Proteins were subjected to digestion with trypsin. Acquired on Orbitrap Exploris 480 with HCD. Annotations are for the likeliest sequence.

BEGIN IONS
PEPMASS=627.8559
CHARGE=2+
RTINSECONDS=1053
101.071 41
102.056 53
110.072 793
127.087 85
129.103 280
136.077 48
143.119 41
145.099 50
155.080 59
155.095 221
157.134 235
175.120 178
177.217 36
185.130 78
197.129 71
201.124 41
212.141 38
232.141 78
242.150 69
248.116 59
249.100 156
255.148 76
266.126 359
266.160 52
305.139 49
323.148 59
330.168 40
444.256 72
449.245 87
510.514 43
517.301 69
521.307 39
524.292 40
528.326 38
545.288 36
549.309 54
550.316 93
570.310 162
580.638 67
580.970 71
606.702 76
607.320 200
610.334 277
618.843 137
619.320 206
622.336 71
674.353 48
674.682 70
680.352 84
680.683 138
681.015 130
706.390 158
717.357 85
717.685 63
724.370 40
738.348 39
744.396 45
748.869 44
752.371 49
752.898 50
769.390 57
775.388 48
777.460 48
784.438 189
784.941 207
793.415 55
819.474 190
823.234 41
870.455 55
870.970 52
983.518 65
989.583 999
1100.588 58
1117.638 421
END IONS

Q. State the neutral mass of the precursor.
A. 1253.697 Da [(m/z − 1.00728) × 2].

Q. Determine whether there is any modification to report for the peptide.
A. No, there is none to report.

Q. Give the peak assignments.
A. [(175.120, "y1 +R"), (444.256, "y4 +TAP"), (607.320, "y5 +Y"), (706.390, "y6 +V"), (819.474, "y7 +L"), (989.583, "y9 +GL"), (1117.638, "y10 +Q"), (266.126, "b2 +HQ"), (323.148, "b3 +G"), (549.309, "b5 +LL"), (983.518, "b9"), (255.148, "y2-NH3"), (550.316, "y10-H2O(2+)"), (248.116, "b2-H2O"), (249.100, "b2-NH3"), (305.139, "b3-H2O"), (266.160, "b5-H2O(2+)"), (618.843, "p-H2O(2+)"), (101.071, "imm(Q)"), (110.072, "imm(H)"), (136.077, "imm(Y)")]

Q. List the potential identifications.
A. HQGLLVYTAPR
Certainty: 99%